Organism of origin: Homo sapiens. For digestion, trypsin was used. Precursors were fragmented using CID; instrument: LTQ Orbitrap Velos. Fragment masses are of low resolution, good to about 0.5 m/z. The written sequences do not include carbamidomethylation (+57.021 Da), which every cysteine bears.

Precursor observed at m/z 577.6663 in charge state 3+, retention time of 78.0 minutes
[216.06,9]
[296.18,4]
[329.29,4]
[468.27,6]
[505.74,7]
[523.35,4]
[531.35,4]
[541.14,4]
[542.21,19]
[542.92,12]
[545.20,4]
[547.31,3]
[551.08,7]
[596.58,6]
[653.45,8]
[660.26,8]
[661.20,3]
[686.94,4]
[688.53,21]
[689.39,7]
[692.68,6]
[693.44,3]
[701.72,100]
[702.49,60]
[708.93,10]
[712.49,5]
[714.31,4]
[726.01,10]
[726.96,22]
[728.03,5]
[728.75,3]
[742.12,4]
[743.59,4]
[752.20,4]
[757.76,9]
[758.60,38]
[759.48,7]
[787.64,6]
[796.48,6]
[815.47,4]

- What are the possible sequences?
  TNLPIFK[Label:13C(6)15N(2)]LK[Label:13C(6)15N(2)]ESCVR[Label:13C(6)15N(4)] [99%]

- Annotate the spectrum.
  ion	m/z
b2	216.06
b3	329.29
y8++	523.35
y4	531.35
y10++	653.45
y5	660.26
y5 iso1	661.20
y11++	701.72
y12++	758.60
y6	796.48
y13++	815.47

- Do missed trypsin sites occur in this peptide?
  Missed sites: 0.

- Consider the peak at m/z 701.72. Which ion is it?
  The annotation at m/z 701.72 is y11++, which stands for the last 11 residues (PIFKLKESCVR), charge 2+.

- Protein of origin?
  Sorting nexin-12 (SNX12, Q9UMY4), residues 56 to 69.

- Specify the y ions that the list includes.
  y4, y5, y6, y8, y10, y11, y12 and y13.